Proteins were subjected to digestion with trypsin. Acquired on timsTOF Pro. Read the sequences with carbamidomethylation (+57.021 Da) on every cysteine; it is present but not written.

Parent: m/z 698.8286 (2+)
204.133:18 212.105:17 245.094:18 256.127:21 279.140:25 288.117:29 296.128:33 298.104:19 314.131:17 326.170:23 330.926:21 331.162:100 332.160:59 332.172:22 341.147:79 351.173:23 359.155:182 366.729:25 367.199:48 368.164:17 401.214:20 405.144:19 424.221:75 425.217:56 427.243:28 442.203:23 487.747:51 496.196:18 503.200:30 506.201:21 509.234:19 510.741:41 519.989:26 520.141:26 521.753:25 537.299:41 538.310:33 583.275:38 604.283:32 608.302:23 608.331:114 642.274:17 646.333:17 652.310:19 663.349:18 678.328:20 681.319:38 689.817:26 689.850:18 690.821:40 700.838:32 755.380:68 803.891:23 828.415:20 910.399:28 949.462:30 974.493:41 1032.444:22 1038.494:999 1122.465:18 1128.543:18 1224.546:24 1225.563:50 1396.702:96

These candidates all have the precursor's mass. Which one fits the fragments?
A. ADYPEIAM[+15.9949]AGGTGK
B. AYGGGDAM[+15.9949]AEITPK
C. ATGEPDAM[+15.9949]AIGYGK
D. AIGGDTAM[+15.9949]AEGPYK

ATGEPDAM[+15.9949]AIGYGK, candidate C. How many b and y ions does each candidate match? 1 for A, 0 for B, 10 for C and 0 for D.

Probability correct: 99%
Fragment annotation: y2 +GK (204.133) | y3 +Y (367.199) | y4 +G (424.221) | y5 +I (537.299) | y6 +A (608.331) | y7 +M[+15.9949] (755.380) | y10 +PDA (1038.494) | y12 +GE (1224.546) | b4 (359.155) | b7 +PDA (642.274) | y10-CH4SO (974.493) | y10-H2O²⁺ (510.741) | b3-H2O (212.105) | b4-H2O (341.147) | a4 (331.162) | precursor-H2O²⁺ (689.817) | internal TGE (288.117) | internal DAM[+15.9949]A (405.144)